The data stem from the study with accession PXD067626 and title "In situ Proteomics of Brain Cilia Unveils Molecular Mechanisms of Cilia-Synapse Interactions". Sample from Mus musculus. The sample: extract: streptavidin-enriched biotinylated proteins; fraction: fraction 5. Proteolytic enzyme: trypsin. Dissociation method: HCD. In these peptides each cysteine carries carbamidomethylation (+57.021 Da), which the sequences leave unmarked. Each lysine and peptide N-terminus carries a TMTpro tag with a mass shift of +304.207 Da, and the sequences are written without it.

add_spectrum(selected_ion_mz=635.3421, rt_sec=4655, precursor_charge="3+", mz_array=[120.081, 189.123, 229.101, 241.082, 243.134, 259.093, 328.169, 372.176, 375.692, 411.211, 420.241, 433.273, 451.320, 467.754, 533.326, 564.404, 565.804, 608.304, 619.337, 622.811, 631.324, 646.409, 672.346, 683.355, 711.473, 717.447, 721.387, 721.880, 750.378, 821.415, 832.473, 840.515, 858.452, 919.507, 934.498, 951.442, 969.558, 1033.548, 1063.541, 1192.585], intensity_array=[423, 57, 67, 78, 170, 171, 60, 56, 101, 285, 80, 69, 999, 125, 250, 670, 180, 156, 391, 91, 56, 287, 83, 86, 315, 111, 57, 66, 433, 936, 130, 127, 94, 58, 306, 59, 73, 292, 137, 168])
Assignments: {"189.123": "y2 +VA", "420.241": "b1 +D", "533.326": "b2 +L", "646.409": "b3 +I", "717.447": "b4 +A", "832.473": "b5 +D", "919.507": "b6 +S", "1033.548": "b7 +N"}
Best hit: DLIADSNPMVVANAVA (99%)
Mods: only the fixed ones; Calculated monoisotopic mass: 1903.0046 Da; Explained intensity: 15%; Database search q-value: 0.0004; Source protein: AP-2 complex subunit beta (Ap2b1, Q9DBG3); Protein positions: 167-182; Species: Mus musculus; Observed mass: 1903.004 Da; Cleavage: one end was not made by the enzyme; Order taken from the database: P8-A14, V15-A16